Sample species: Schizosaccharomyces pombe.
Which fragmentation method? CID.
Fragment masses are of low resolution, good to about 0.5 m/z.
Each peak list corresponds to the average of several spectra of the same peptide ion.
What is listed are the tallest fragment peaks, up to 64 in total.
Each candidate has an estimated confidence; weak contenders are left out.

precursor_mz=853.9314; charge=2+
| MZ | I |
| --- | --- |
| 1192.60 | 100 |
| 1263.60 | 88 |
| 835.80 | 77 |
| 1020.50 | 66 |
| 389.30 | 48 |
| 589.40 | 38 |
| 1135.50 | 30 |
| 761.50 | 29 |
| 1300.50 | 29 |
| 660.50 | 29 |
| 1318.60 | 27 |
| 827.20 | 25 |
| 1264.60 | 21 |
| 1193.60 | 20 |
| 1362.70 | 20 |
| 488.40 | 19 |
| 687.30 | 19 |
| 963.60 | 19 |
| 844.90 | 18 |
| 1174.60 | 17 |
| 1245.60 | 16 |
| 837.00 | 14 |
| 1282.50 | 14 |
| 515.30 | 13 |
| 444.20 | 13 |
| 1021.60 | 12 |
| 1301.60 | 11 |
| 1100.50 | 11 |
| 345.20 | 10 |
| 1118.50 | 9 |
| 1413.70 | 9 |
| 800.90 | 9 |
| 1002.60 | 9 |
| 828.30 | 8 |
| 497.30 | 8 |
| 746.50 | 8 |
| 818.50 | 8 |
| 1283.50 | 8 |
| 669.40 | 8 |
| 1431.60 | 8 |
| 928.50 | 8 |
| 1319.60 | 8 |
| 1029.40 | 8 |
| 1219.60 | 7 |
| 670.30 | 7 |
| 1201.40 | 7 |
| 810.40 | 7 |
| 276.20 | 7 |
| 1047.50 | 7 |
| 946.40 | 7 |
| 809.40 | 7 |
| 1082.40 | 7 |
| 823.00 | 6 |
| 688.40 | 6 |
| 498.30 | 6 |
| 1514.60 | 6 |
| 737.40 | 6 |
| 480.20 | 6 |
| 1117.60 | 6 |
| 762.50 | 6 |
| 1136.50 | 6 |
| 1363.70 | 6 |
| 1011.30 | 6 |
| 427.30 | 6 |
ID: TNEVAGDGTTTATVLTR
Assignment confidence: firm, 99%
Calculated mass: 1705.8483 Da; Explained intensity: 80%; Cleavages seen: 13 of 16; Organism: Schizosaccharomyces pombe
Fragment ions:
276.20  y2
345.20  b3
389.30  y3
427.30  b4-NH3
444.20  b4
488.40  y4
497.30  b5-H2O
515.30  b5
589.40  y5
660.50  y6
669.40  b7-H2O
687.30  b7
688.40  b7 13C
737.40  y15-H2O++
746.50  y15++
761.50  y7
762.50  y7 13C
844.90  precursor-H2O++
928.50  b10-H2O
946.40  b10
963.60  y9
1002.60  y10-H2O
1020.50  y10
1021.60  y10 13C
1029.40  b11-H2O
1047.50  b11
1100.50  b12-H2O
1117.60  y11-H2O
1118.50  b12
1135.50  y11
1136.50  y11 13C
1174.60  y12-H2O
1192.60  y12
1193.60  y12 13C
1201.40  b13-H2O
1219.60  b13
1245.60  y13-H2O
1263.60  y13
1264.60  y13 13C
1300.50  b14-H2O
1318.60  b14
1319.60  b14 13C
1362.70  y14
1363.70  y14 13C
1413.70  b15-H2O
1431.60  b15
1514.60  b16-H2O